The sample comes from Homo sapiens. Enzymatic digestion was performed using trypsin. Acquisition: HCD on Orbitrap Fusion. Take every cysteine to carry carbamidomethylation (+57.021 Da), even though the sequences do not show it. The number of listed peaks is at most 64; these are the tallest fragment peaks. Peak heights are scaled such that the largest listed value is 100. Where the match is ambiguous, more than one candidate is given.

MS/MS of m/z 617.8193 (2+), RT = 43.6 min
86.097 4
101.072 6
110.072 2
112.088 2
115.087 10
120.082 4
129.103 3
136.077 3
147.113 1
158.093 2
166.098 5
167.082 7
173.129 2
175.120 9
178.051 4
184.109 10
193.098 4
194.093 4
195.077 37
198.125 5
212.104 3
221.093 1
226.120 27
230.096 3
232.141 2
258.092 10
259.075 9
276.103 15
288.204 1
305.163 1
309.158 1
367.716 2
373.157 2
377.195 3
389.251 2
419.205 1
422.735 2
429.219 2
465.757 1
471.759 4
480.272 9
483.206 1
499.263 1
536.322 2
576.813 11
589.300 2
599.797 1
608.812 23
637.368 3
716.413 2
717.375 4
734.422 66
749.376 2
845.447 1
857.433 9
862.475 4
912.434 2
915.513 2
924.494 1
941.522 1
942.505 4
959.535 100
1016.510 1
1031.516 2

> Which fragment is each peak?
immonium L/I (86.097); a1 (101.072); immonium R-NH3 (112.088); immonium F (120.082); y1-NH3 (158.093); y1 (175.120); internal PQ-CO (198.125); b2-CH4SO (212.104); internal PQ (226.120); b2-H2O (258.092); b2-NH3 (259.075); b2 (276.103); y2 (288.204); b3-CH4SO (309.158); y6²⁺ (367.716); b3 (373.157); y3 (389.251); y7-H2O²⁺ (422.735); y8-NH3²⁺ (471.759); y8²⁺ (480.272); b4-H2O (483.206); y4 (536.322); precursor-H2O²⁺ (608.812); y5 (637.368); y6-H2O (716.413); y6 (734.422); y7-NH3 (845.447); y7 (862.475); y8-H2O (941.522); y8-NH3 (942.505); y8 (959.535)

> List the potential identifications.
1. QM[+15.9949]PQPTFTLR	99%